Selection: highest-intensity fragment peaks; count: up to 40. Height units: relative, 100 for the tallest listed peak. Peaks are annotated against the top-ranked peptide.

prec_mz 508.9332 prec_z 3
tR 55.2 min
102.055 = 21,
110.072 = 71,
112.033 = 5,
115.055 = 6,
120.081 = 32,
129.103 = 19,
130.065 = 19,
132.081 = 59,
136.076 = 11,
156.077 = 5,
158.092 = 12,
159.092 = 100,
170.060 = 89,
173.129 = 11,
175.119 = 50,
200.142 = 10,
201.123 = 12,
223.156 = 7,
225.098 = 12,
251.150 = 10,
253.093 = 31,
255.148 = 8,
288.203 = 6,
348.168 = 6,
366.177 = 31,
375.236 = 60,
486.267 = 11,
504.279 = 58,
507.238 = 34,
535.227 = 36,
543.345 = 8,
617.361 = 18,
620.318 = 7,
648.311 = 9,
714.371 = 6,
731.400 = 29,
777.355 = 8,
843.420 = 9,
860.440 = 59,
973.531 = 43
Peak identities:
175.119 y1 +R
288.203 y2 +L
375.236 y3 +S
504.279 y4 +E
617.361 y5 +L
731.400 y6 +N
860.440 y7 +E
973.531 y8 +L
158.092 y1-NH3
486.267 y4-H2O
714.371 y6-NH3
843.420 y7-NH3
173.129 internal SL-CO
201.123 internal SL
223.156 internal HL-CO
225.098 internal DH-CO
251.150 internal HL
253.093 internal DH
366.177 internal LDH
102.055 E immonium
110.072 H immonium
159.092 W immonium
Proposed sequence: WLDHLENLESLR, 99%
Mass error: +3.0 ppm | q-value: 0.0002 | Precursor neutral mass: 1523.778 Da | Order not shown by the fragments: W1-H4

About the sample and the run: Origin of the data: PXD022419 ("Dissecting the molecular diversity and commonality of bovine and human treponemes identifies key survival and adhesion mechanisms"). Sample conditions: organism: Treponema pedis; material: cell pellet. The digest was prepared with trypsin. The mass spectrometer used for acquisition was Q Exactive.